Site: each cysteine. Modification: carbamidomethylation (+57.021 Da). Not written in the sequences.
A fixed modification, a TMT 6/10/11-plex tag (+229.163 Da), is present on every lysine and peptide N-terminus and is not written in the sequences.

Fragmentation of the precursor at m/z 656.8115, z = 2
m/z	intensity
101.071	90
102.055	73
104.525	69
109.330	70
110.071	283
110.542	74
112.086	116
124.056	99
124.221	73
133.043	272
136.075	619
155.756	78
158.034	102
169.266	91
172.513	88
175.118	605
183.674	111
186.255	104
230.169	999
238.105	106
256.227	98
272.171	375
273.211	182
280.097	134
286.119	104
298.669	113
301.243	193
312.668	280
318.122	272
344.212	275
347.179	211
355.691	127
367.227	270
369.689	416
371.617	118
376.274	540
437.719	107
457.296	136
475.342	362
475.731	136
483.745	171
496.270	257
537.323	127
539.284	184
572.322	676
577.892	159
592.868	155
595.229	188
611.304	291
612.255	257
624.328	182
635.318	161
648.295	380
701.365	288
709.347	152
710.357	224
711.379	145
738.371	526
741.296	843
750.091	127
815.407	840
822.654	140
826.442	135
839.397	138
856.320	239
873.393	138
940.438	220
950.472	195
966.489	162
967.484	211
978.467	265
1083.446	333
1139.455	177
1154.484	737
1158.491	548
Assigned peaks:
175.118 y1
612.255 y4
741.296 y5
856.320 y6
344.212 b1
457.296 b2
572.322 b3
701.365 b4
815.407 b5
978.467 b6
318.122 y2-NH3
595.229 y4-NH3
950.472 a6
648.295 parent-NH3++
102.055 imm E
112.086 imm R-NH3
133.043 imm C(cam)
136.075 imm Y
230.169 cleaved tag
Proposed sequence: NLDENYCR
Confidence: 0.99
Modified residues: only the fixed ones | Formula: C51[13C]4H86N15[15N]O19S | Precursor error: +0.3 ppm | Share of listed intensity explained: 41% | Bonds covered: 7 of 7 | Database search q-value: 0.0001 | Protein: Plasminogen (PLG, A0ABI7ZLQ3) | Measured neutral mass: 1311.608 Da

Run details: Sample: Felis catus. The study profiles metabolic reprogramming in the kidneys of domestic cats with spontaneous chronic kidney disease, comparing healthy controls, early-stage (IRIS 1/2) and late-stage (IRIS 3/4) CKD. Renal cortex and medulla proteomes were measured with TMT 6-plex multiplexing, with pooled reference channels in every set, alongside serum metabolomics and tissue RNA-seq. Recorded for this sample: material: kidney cortex. Enzyme: trypsin. MS instrument: Orbitrap Fusion Lumos.